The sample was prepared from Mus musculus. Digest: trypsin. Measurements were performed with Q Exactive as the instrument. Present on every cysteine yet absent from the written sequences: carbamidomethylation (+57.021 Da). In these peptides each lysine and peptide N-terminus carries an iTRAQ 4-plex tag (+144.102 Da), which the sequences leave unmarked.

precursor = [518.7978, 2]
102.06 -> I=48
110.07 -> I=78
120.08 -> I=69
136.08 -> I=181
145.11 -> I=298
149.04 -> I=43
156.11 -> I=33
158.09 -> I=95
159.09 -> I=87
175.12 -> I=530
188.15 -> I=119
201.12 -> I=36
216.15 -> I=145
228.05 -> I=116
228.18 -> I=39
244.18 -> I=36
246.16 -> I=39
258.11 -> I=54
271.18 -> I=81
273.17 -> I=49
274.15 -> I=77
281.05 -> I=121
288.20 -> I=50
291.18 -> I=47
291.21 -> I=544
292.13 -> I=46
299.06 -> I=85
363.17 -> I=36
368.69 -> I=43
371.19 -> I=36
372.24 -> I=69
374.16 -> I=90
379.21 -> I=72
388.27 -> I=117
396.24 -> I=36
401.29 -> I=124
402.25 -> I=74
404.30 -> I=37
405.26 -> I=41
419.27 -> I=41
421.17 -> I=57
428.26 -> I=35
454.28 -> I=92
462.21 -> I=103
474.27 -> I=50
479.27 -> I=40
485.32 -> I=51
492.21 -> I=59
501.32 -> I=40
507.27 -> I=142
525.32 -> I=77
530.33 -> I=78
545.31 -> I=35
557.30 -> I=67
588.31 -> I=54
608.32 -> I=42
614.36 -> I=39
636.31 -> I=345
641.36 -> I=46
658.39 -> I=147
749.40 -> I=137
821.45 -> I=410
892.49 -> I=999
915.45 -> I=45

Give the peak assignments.
102.06 [imm. E], 136.08 [imm. Y], 145.11 [whole tag], 158.09 [y(1)-NH3], 175.12 [y(1)], 188.15 [a(1)], 216.15 [b(1)], 271.18 [y(2)-NH3], 288.20 [y(2)], 371.19 [int QEL], 379.21 [b(2)], 401.29 [y(3)], 421.17 [int YQE], 479.27 [a(3)], 507.27 [b(3)], 530.33 [y(4)], 636.31 [b(4)], 641.36 [y(5)-NH3], 658.39 [y(5)], 749.40 [b(5)], 821.45 [y(6)]

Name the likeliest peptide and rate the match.
1. AYQELLR 0.99

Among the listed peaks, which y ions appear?
y1, y2, y3, y4, y5 and y6.

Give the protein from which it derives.
Protein PALS1 (Pals1, Q9JLB2), residues 651 to 657.